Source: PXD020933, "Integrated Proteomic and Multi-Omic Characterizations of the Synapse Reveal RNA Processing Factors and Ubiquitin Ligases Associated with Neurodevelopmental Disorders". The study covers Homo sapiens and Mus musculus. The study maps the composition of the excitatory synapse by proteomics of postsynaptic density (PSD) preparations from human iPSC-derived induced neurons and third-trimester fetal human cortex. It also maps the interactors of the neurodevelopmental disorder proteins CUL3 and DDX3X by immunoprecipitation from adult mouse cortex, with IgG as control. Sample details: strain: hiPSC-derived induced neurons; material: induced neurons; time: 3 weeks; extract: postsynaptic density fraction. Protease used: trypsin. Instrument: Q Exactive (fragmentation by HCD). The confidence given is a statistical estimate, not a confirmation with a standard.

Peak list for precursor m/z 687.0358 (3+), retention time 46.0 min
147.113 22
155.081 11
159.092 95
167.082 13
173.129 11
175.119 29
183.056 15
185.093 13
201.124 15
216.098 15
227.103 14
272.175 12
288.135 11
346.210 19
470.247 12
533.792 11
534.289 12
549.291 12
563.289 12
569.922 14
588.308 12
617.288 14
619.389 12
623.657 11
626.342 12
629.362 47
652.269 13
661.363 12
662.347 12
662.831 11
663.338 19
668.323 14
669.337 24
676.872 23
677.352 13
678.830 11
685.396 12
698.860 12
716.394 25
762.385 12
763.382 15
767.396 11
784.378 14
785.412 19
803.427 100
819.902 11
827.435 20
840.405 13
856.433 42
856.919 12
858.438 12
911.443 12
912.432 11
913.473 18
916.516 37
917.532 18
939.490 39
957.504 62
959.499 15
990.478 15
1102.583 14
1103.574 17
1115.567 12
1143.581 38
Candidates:
- VIRGEETATWISSPSVAQK: fairly confident
Chemical formula: C90H147N25O30
Error: +5.3 ppm
Backbone bonds with an ion: 8 of 18
Precursor neutral mass: 2058.086 Da
Interpreted peaks:
147.113 22 y1+
155.081 11 n/a
159.092 95 imm(W)
167.082 13 int SP-H2O
173.129 11 int IS-CO
175.119 29 n/a
183.056 15 n/a
185.093 13 int SP
201.124 15 int IS
216.098 15 n/a
227.103 14 n/a
272.175 12 n/a
288.135 11 int TW
346.210 19 y3+
470.247 12 b9-H2O++
533.792 11 n/a
534.289 12 n/a
549.291 12 n/a
563.289 12 b10-H2O++
569.922 14 n/a
588.308 12 n/a
617.288 14 n/a
619.389 12 n/a
623.657 11 n/a
626.342 12 n/a
629.362 47 y6+
652.269 13 n/a
661.363 12 n/a
662.347 12 n/a
662.831 11 n/a
663.338 19 n/a
668.323 14 n/a
669.337 24 n/a
676.872 23 n/a
677.352 13 n/a
678.830 11 n/a
685.396 12 n/a
698.860 12 n/a
716.394 25 y7+
762.385 12 n/a
763.382 15 n/a
767.396 11 n/a
784.378 14 n/a
785.412 19 b7+
803.427 100 y8+
819.902 11 n/a
827.435 20 n/a
840.405 13 n/a
856.433 42 n/a
856.919 12 n/a
858.438 12 n/a
911.443 12 n/a
912.432 11 n/a
913.473 18 n/a
916.516 37 y9+
917.532 18 n/a
939.490 39 b9-H2O+
957.504 62 b9+
959.499 15 n/a
990.478 15 n/a
1102.583 14 y10+
1103.574 17 n/a
1115.567 12 n/a
1143.581 38 b10+